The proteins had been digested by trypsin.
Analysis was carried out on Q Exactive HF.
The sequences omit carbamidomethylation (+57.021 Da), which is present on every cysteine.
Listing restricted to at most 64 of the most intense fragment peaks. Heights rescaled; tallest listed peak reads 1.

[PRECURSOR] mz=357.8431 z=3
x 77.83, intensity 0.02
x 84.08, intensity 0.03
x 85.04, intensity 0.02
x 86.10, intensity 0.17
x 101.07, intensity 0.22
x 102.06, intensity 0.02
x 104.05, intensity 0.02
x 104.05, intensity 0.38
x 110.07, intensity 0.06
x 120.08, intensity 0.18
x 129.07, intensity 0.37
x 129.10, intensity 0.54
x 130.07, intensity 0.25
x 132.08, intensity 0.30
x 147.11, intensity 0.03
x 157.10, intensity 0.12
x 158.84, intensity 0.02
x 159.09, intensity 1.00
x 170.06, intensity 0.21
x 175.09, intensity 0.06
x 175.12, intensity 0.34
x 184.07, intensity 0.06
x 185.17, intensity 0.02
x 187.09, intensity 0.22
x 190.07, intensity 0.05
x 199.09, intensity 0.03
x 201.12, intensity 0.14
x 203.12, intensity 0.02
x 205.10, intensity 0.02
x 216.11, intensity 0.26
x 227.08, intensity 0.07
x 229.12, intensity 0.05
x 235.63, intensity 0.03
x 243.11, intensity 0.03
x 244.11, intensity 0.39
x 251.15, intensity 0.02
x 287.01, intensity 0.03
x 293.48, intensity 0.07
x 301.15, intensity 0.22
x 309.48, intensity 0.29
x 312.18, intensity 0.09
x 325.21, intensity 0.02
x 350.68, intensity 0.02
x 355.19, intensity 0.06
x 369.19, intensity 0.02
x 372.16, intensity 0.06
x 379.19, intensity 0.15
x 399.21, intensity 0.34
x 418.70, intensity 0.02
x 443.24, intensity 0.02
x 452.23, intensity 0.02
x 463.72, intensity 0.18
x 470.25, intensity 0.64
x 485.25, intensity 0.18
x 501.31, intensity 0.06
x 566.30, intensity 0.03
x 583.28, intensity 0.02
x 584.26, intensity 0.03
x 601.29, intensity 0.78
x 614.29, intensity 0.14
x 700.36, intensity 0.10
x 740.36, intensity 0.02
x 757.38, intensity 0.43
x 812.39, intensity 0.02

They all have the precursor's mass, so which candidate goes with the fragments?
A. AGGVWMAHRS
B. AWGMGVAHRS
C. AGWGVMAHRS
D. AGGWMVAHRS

It's C: AGWGVMAHRS.

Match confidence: confident, 99%
Annotation:
a2	101.07
immonium M	104.05
immonium H	110.07
b2	129.07
GV-CO internal	129.10
GV internal	157.10
immonium W	159.09
GW-CO internal	216.11
y4^2+	235.63
GW internal	244.11
y5^2+	301.15
y6^2+	350.68
b4	372.16
y7^2+	379.19
y3	399.21
y4-H2O	452.23
y8-NH3^2+	463.72
y4	470.25
y5-H2O	583.28
b6-H2O	584.26
y5	601.29
y6	700.36
y7-NH3	740.36
y7	757.38